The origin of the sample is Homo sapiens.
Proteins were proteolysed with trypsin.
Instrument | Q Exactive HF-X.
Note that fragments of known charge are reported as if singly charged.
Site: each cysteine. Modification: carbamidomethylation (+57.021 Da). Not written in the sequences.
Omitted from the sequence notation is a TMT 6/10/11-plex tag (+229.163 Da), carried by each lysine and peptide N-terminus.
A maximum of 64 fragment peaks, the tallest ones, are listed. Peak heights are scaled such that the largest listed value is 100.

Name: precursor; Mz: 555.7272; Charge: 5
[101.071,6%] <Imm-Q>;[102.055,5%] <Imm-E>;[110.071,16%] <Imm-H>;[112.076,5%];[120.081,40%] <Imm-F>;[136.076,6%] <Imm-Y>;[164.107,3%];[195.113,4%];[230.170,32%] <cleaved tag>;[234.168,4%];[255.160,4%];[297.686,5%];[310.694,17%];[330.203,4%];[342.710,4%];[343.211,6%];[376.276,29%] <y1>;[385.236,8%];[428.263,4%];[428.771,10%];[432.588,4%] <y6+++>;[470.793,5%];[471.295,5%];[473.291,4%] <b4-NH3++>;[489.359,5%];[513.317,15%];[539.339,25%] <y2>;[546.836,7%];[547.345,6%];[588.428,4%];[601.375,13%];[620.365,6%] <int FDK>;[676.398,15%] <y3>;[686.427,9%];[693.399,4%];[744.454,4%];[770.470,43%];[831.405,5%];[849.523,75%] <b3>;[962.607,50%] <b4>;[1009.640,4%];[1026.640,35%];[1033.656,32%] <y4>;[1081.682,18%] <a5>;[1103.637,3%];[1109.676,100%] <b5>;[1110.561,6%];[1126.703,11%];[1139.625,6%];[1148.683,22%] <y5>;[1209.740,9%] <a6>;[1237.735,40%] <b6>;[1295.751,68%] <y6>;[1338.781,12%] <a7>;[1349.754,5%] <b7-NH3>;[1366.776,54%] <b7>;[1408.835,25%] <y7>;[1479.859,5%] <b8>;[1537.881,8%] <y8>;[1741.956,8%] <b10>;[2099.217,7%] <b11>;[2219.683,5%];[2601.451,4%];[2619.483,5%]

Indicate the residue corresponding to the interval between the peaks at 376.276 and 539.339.
The distance between the peaks is 163.063, which fits the residue mass of tyrosine (Y), 163.063.

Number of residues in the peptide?
Residue count: 14.

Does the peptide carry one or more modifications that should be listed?
None to report.

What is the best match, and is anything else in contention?
FKDIFQEIFDKHYK - almost certain

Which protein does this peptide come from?
Isocitrate dehydrogenase [NADP], mitochondrial (IDH2, P48735), residues 262 to 275.